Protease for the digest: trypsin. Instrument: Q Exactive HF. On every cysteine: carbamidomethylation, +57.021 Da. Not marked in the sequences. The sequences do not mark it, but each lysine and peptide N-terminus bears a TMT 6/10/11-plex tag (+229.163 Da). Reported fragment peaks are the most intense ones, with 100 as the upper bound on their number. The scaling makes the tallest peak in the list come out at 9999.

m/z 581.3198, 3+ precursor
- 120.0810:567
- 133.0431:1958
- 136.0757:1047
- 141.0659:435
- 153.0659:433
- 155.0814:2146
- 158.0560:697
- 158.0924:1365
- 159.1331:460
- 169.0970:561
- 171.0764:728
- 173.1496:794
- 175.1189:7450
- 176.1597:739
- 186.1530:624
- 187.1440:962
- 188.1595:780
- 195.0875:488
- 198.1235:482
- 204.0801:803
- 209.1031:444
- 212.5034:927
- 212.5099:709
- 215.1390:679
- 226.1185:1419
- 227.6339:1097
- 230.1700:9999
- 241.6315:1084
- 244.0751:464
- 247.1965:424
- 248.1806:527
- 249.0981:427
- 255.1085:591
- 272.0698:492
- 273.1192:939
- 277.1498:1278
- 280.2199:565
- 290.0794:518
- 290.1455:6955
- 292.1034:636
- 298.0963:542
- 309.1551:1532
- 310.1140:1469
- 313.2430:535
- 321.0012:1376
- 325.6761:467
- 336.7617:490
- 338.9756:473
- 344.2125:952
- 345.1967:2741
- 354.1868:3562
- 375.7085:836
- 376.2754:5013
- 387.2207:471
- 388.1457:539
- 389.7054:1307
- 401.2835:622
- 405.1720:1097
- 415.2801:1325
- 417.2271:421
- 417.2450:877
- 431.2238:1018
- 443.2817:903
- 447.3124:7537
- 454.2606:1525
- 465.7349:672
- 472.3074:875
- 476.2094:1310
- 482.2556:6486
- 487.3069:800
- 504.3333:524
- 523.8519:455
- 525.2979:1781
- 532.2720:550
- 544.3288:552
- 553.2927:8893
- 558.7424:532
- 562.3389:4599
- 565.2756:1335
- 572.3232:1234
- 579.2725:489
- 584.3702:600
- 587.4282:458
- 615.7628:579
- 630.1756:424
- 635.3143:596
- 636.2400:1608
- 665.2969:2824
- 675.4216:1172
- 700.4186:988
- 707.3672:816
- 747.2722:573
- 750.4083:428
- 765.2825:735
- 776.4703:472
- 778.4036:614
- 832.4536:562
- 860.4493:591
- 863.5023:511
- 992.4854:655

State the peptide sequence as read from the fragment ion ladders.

The neutral mass is 1740.938 Da for the 3+ precursor at m/z 581.3198.

y-ion ladder, read starting at the C-terminus, from H2O plus a proton (19.018):
y1 376.2754: +357.2576 = K(+229.16)
y2 447.3124: +71.0370 = A
y3 562.3389: +115.0265 = D
y4 675.4216: +113.0827 = L/I
y5 776.4703: +101.0487 = T
y6 863.5023: +87.0320 = S
Mass difference, last y ion to MH+: 878.44 = an unassigned stretch

b ladder as read from the N-terminus, with a proton (1.007) as the base:
b1 345.1967: +344.1894 = D with the terminal +229.16
b2 482.2556: +137.0589 = H
b3 553.2927: +71.0371 = A
b5 707.3672: +154.0745 = tentatively G + P, order unknown
b6 778.4036: +71.0364 = A

Joining the ladders at b 778.4036 and y 863.5023: 101.05 = T

From these steps alone: DHA<gap 154.0745>ATSTLDAK. Any L could be I.

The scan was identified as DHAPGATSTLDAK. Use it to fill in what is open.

- PG: calculated 154.074, observed 154.0745
Calculated mass 1740.941 Da; observed 1740.938 Da.

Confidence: very strong
Marked peaks:
| m/z | ion |
|---|---|
| 230.1700 | intact tag |
| 553.2927 | b3 |
| 447.3124 | y2 |
| 482.2556 | b2 |
| 376.2754 | y1 |
| 562.3389 | y3 |
| 354.1868 | b5(2+) |
| 345.1967 | b1 |
| 525.2979 | a3 |
| 454.2606 | a2 |
| 226.1185 | internal-APG |
| 389.7054 | b6(2+) |
| 277.1498 | b3(2+) |
| 675.4216 | y4 |
| 241.6315 | b2(2+) |
| 431.2238 | b7-18(2+) |
| 707.3672 | b5 |
| 778.4036 | b6 |
| 544.3288 | y3-18 |
| 863.5023 | y6 |
| 776.4703 | y5 |
| 325.6761 | b4(2+) |
| 750.4083 | a6 |